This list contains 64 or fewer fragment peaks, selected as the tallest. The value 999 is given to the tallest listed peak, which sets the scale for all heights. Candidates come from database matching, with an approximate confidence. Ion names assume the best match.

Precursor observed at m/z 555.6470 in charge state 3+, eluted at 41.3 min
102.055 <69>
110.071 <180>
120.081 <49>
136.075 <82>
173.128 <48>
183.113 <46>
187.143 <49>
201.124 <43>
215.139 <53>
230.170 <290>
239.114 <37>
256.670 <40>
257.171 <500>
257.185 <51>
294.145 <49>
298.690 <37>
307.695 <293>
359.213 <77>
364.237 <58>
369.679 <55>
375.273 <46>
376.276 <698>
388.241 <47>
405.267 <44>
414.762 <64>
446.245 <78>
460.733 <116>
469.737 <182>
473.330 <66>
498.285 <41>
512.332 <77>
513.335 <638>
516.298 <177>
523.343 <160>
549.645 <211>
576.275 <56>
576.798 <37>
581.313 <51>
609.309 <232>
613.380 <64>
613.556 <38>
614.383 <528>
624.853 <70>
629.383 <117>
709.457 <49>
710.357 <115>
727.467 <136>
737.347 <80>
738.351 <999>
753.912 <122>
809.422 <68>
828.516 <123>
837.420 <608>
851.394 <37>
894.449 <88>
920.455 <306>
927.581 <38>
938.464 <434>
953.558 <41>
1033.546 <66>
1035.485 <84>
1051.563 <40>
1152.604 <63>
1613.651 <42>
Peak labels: 376.276 y(1) +K(tmt) | 513.335 y(2) +H | 257.171 y(2)^2+ | 614.383 y(3) +T | 307.695 y(3)^2+ | 727.467 y(4) +L | 364.237 y(4)^2+ | 828.516 y(5) +T | 414.762 y(5)^2+ | 927.581 y(6) +V | 359.213 b(1) +(tmt)-E | 446.245 b(2) +S | 609.309 b(3) +Y | 738.351 b(4) +E | 837.420 b(5) +V | 938.464 b(6) +T | 1152.604 b(8) +LT | 298.690 y(3)-18^2+ | 709.457 y(4)-18 | 920.455 b(6)-18 | 1033.546 b(7)-18 | 581.313 a(3) | 710.357 a(4) | 809.422 a(5) | 549.645 prec-18^3+ | 173.128 int(VT-28) | 183.113 int(VT-18) | 187.143 int(TL-28) | 201.124 int(VT) | 215.139 int(TL) | 239.114 int(TH) | 102.055 imm. E | 110.071 imm. H | 136.075 imm. Y | 230.170 tag ion
Putative IDs:
  (tmt)-ESYEVTLTHK(tmt) | 0.99
Formula: C69[13C]8H123N15[15N]2O23
Explained intensity: 78%
Bonds covered: 9 of 9
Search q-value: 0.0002
From protein: OCIA domain-containing protein 1 (OCIAD1, A0ABI7W5U7)
Taxon: Felis catus
Neutral mass: 1663.919 Da
Residues the ladder does not order: none

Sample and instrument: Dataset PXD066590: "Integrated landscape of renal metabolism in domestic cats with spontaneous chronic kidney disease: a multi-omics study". The sample derives from Felis catus. The protein sample was treated with trypsin for digestion. MS instrument: Orbitrap Fusion Lumos.